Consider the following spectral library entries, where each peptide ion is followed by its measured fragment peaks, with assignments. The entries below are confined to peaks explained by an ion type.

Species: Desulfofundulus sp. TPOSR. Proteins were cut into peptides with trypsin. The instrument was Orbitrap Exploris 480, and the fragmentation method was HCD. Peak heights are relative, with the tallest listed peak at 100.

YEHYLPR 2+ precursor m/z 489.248
110.072 43 imm. H
136.076 83 imm. Y
175.120 24 y1
255.146 8 y2-17
265.120 20 a2
272.173 18 y2
301.130 7 int. HY
343.194 100 y5^2
385.258 24 y3
398.709 11 y6-18^2
407.715 11 y6^2
412.163 7 b3-18
430.174 17 b3
548.321 73 y4
685.381 44 y5
814.428 11 y6
Probability correct: 99%

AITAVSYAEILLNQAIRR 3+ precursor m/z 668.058
145.098 7 int. TA-28
157.134 49 a2
173.093 8 int. TA
175.120 5 y1
185.129 19 b2
187.110 3 int. VS
268.167 8 b3-18
272.161 2 int. TAV
286.177 5 b3
314.172 3 int. AEI
339.205 7 b4-18
357.216 3 b4
427.259 3 y7-17^2
548.857 5 y9^2
648.894 9 y11^2
730.427 16 y12^2
773.942 59 y13^2
823.476 42 y14^2
858.997 26 y15^2
859.496 30 y15^2 M+1
909.521 100 y16^2
914.519 5 b17^2
Probability correct: 99%

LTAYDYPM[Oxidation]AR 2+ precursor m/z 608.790
136.076 83 imm. Y
145.098 17 int. TA-28
158.093 13 y1-17
173.093 18 int. TA
175.120 20 y1
187.145 77 a2
197.129 84 b2-18
207.114 32 int. AY-28
215.140 48 b2
235.110 15 int. AY
268.167 67 b3-18
279.098 13 int. YD
350.136 20 int. AYD
426.248 31 y4-64
466.205 10 y7^2
473.221 8 y4-17
490.246 100 y4
589.312 57 y5-64
653.310 94 y5
704.339 57 y6-64
768.338 99 y6
867.403 59 y7-64
931.400 71 y7
938.440 86 y8-64
1002.439 91 y8
1039.489 15 y9-64
1103.490 23 y9
Probability correct: 85%
Lower-ranked matches: LTAYDYP[Oxidation]MAR [15%]

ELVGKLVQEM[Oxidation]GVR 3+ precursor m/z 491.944
101.071 15 imm. Q
104.053 100 imm. M
175.119 23 y1
215.140 60 a2
331.210 20 y3
478.246 15 y4
534.814 24 y10-64^2
543.288 20 y5-64
558.300 14 y10-17^2
566.813 51 y10^2
584.351 30 y11-64^2
607.285 27 y5
616.348 33 y11^2
622.393 19 b6-18
671.349 19 y6-64
735.347 30 y6
770.424 18 y7-64
834.419 37 y7
947.502 26 y8
Probability correct: 99%